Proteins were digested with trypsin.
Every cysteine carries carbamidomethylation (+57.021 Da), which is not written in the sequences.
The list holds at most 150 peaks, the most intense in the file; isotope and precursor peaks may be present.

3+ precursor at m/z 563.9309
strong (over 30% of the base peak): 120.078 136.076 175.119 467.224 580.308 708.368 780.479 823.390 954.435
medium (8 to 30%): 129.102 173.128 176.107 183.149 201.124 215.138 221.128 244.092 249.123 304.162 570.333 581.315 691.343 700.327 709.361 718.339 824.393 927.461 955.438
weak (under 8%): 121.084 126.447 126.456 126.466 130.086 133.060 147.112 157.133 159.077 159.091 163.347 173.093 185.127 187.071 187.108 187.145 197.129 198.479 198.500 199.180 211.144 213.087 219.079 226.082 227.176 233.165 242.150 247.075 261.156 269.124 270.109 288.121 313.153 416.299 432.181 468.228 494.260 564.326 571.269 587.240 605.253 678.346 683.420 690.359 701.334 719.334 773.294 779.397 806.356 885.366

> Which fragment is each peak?
immonium Y 136.076, internal TG 159.077, internal SL-28 173.128, y_1 175.119, internal GE 187.071, internal SL 201.124, internal MD-28 219.079, a_2 221.128, internal QL 242.150, internal DQ 244.092, internal MD 247.075, b_2 249.123, internal TGE-18 270.109, internal TGE 288.121, y_2 304.162, y_3 467.224, y_3 M+1 468.228, y_4 580.308, y_4 M+1 581.315, b_6-18 605.253, y_5-18 690.359, y_5-17 691.343, y_5 708.368, b_7-18 718.339, y_6 823.390, y_6 M+1 824.393, y_7 954.435, y_7 M+1 955.438

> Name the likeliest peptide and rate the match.
#1 FTGETSLMDQLYER (99%)

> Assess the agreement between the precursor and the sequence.
We calculate m/z 563.9311, so the error is -0.4 ppm.

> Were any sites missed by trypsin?
No missed cleavages.